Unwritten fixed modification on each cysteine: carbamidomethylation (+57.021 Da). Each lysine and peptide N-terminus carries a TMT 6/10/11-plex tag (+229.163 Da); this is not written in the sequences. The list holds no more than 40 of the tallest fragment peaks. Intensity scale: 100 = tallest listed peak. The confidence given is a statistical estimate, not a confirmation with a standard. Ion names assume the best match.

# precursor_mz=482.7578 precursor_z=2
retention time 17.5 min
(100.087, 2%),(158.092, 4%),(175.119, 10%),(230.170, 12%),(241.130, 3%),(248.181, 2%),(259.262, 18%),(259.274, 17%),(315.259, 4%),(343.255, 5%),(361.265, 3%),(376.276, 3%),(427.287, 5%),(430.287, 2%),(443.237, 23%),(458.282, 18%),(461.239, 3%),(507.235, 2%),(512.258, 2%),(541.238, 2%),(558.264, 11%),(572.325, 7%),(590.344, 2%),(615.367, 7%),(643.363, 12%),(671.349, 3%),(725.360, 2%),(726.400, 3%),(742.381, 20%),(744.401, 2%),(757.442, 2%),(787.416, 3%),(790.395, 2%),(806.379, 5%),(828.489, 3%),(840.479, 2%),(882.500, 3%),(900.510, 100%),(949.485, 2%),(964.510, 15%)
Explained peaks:
y1-NH3	158.092
y1	175.119
intact tag	230.170
a1	315.259
b1	343.255
a2	430.287
y5-CH4SO	443.237
b2	458.282
y5	507.235
y6-CH4SO	558.264
b4	572.325
a5	615.367
b5	643.363
b6-CH4SO	726.400
b6	790.395
precursor	964.510
Leading candidate: LN[Deamidated]GGAM[Oxidation]R
Assignment confidence: 99%
Competing matches: none close
Explained intensity: 40%
Cleavages seen: 5 of 6
From protein: Glyceraldehyde-3-phosphate dehydrogenase 1 (gapA, P09124)
Protein positions: 227-233
Species: Bacillus subtilis
Measured neutral mass: 963.501 Da
Order not shown by the fragments: none

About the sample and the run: Sampled organism(s): Bacillus subtilis PY79. Sample details: strain: PY79; material: mature spores; extract: high pH reversed-phase peptide fraction; fraction: 2. The peptides result from digestion with trypsin. Acquisition was done on Orbitrap Fusion.